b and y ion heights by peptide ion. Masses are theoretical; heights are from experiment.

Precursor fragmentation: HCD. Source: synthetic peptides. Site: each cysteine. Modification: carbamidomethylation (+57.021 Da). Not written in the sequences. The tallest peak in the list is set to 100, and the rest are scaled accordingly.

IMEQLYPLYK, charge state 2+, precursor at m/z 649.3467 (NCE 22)
147.113 18 y1
245.132 52 b2
310.176 17 y2
374.174 15 b3
502.233 18 b4
520.313 78 y4
527.284 31 y8^2
592.805 32 y9^2
615.317 22 b5
683.376 63 y5
778.380 26 b6
796.460 39 y6
924.519 33 y7
1053.562 100 y8
1184.602 13 y9

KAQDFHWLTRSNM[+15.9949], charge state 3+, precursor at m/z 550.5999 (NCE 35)
110.071 100 imm. H
166.053 67 y1
200.139 9 b2
280.096 6 y2
328.198 4 b3
364.180 17 b6^2
367.128 3 y3
443.225 38 b4
457.219 16 b7^2
513.761 6 b8^2
530.753 16 y8^2
590.293 23 b5
604.287 12 y9^2
624.277 49 y5
661.801 6 y10^2
725.830 7 y11^2
727.352 54 b6
737.361 68 y6
742.873 6 b12^2
761.349 35 y12^2
923.440 45 y7
1060.499 4 y8

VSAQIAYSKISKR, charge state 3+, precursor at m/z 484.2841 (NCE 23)
175.119 3 y1
187.108 26 b2
359.732 1 y6^2
386.203 3 b4
390.246 2 y3
441.264 4 y7^2
476.782 15 y8^2
499.287 1 b5
503.330 2 y4
533.324 19 y9^2
597.354 18 y10^2
632.872 80 y11^2
676.388 100 y12^2
881.520 1 y7
952.557 1 y8

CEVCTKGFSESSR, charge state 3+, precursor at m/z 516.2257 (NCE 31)
175.119 4 y1
262.151 4 y2
283.132 1 y5^2
290.081 33 b2
349.183 14 y3
389.149 12 b3
449.225 13 y8^2
478.226 11 y4
499.749 15 y9^2
565.258 33 y5
579.764 83 y10^2
629.298 100 y11^2
693.820 22 y12^2
712.326 12 y6
769.348 59 y7
835.344 3 b7
897.442 11 y8
998.490 11 y9

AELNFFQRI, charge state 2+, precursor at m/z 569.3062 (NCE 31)
132.102 2 y1
201.087 69 b2
288.203 15 y2
314.171 9 b3
355.703 2 y5^2
412.724 2 y6^2
416.262 25 y3
428.214 5 b4
469.266 2 y7^2
563.330 63 y4
575.282 5 b5
710.398 65 y5
824.441 100 y6
937.525 64 y7
1066.568 2 y8

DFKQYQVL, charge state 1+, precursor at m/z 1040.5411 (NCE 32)
391.198 44 b3
519.256 100 b4
682.320 48 b5
778.446 16 y6
810.378 31 b6
909.446 32 b7

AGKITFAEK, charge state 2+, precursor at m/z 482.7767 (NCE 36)
129.066 7 b2
147.113 64 y1
257.161 26 b3
276.155 22 y2
347.193 30 y3
370.245 34 b4
418.747 32 y7^2
447.258 48 y8^2
471.293 16 b5
494.261 24 y4
595.309 90 y5
618.361 16 b6
689.398 17 b7
708.393 100 y6
818.441 14 b8

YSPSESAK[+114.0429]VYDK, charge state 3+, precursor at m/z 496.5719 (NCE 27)
147.113 5 y1
251.103 25 b2
262.140 8 y2
383.708 2 y5^2
419.227 1 y6^2
425.203 12 y3
462.743 2 y7^2
524.271 12 y4
570.780 4 y9^2
619.307 100 y10^2
662.823 16 y11^2
766.409 7 y5
837.446 4 y6
924.479 9 y7
1053.521 6 y8
1140.553 9 y9

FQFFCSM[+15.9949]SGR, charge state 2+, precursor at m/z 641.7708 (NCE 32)
175.119 4 y1
232.140 4 y2
276.134 100 b2
319.172 7 y3
357.139 3 y6^2
423.203 19 b3
430.673 5 y7^2
466.208 4 y4
504.207 2 y8^2
553.240 21 y5
713.271 40 y6
860.339 42 y7
1007.407 69 y8

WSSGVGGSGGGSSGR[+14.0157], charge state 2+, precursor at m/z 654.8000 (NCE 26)
246.156 1 y2
274.119 10 b2
333.188 2 y3
361.151 2 b3
396.683 2 y10^2
418.172 5 b4
420.220 2 y4
446.218 3 y11^2
474.728 3 y12^2
477.242 4 y5
517.241 17 b5
518.244 28 y13^2
534.263 6 y6
561.760 7 y14^2
574.262 3 b6
591.284 19 y7
631.283 2 b7
678.317 12 y8
718.315 2 b8
735.338 22 y9
775.337 1 b9
792.359 100 y10
891.428 9 y11
948.449 14 y12
1035.481 19 y13
1122.513 9 y14

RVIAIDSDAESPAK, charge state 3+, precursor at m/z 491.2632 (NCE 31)
147.113 8 y1
218.150 4 y2
256.177 3 b2
315.203 32 y3
369.261 17 b3
402.235 31 y4
440.298 100 b4
531.277 25 y5
553.382 40 b5
602.314 41 y6
668.409 39 b6
717.341 24 y7
755.441 4 b7
804.373 19 y8
870.468 14 b8
919.400 17 y9
941.505 2 b9

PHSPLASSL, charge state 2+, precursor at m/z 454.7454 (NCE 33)
110.071 8 imm. H
132.102 67 y1
219.134 82 y2
235.119 100 b2
266.648 3 b5^2
302.166 6 b6^2
306.166 8 y3
322.151 37 b3
345.682 2 b7^2
419.204 5 b4
532.288 41 b5
587.340 1 y6
603.325 29 b6
690.357 17 b7
777.389 10 b8

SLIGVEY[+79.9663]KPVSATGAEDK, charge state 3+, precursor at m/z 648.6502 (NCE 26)
147.113 2 y1
201.123 24 b2
262.140 2 y2
314.207 6 b3
371.229 4 b4
470.297 2 b5
487.743 1 y10^2
519.241 2 y5
534.262 2 b9^2
620.289 4 y6
673.305 10 y12^2
691.326 2 y7
737.827 21 y13^2
778.358 9 y8
787.361 16 y14^2
815.872 100 y15^2
872.414 33 y16^2
974.479 10 y10

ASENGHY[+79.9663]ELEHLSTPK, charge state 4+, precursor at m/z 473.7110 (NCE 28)
147.113 44 y1
159.076 21 b2
244.166 32 y2
341.698 22 y6^2
345.213 4 y3
432.245 19 y4
462.761 3 y8^2
478.554 11 y11^3
497.561 15 y12^3
535.575 40 y13^3
545.329 26 y5
578.589 19 y14^3
582.577 4 b15^3
607.600 100 y15^3
648.797 10 y10^2
682.388 15 y6
717.327 9 y11^2
745.837 16 y12^2
802.859 17 y13^2
811.431 3 y7